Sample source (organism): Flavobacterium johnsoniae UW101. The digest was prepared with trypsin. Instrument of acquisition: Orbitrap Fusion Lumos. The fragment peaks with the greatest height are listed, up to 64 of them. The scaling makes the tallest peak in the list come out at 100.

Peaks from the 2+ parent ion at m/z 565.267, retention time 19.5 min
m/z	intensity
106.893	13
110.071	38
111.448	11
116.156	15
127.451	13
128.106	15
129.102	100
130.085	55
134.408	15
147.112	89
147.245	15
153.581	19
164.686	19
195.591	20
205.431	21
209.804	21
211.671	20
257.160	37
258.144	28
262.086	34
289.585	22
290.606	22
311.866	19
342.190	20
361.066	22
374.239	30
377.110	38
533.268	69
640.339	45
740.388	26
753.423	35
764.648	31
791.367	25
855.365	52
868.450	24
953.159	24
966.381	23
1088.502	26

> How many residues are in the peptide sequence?
9 residues.

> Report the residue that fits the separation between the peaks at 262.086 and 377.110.
The peaks are 115.024 apart, matching aspartate (D) with residue mass 115.027.

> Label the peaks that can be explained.
y1 +K (147.112) | y3 +VQ (374.239) | y5 +HE (640.339) | y6 +L (753.423) | y7 +D (868.450) | b2 +M[+15.9949]N (262.086) | b3 +D (377.110) | b7 (855.365) | y1-H2O (129.102) | y1-NH3 (130.085) | y2-H2O (257.160) | y2-NH3 (258.144) | b7-CH4SO (791.367) | precursor-CH4SO++ (533.268) | immonium H (110.071)

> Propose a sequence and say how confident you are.
1. M[+15.9949]NDLHEVQK	99%

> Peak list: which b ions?
b2, b3 and b7.

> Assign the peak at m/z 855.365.
m/z 855.365 is labelled b7, which refers to the first 7 residues (MNDLHEV), charge 1+.

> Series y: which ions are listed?
y1, y3, y5, y6 and y7.